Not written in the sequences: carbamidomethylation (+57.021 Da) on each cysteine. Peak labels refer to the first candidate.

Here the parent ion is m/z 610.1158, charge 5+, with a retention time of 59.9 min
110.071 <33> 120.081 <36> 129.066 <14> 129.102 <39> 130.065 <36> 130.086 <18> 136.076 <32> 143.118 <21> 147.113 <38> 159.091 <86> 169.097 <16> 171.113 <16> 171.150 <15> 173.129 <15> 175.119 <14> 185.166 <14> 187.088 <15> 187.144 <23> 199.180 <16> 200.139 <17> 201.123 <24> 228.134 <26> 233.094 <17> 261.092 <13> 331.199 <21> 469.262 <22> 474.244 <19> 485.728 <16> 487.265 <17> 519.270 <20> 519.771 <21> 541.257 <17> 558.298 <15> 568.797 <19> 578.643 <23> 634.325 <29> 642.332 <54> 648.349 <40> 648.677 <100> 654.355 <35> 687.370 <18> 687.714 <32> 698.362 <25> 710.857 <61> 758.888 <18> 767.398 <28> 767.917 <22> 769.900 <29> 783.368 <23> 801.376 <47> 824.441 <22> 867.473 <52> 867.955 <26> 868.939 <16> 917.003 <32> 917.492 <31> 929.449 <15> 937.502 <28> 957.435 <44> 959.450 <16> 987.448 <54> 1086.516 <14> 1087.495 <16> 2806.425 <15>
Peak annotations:
ion	m/z
y1	175.119
y9^2	519.270
y10^2	568.797
y11^2	642.332
y12^2	710.857
y12^3	474.244
y13^2	767.398
y15^2	867.473
y15^3	578.643
y16^2	917.003
y17^3	654.355
y18^3	687.370
b7	801.376
b8	987.448
b9	1086.516
y13-17^2	758.888
b7-18	783.368
a8	959.450
immonium H	110.071
immonium F	120.081
immonium W	159.091
y9^2 13C	519.771
Proposed peptide: LREDEGTWVQVSLLHFVPTREANGHR [strong, 90%]
PTMs: none; Molecular formula: C134H208N42O40; Theoretical neutral mass: 3045.5533 Da; Mass error: -3.5 ppm; Matched intensity: 41%; Cleavages seen: 11 of 25; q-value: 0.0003; Observed mass: 3045.543 Da

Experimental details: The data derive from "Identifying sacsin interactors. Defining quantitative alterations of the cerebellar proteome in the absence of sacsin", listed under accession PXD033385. Species in the dataset: Homo sapiens and Mus musculus. Protease: trypsin. Ions fragmented via HCD.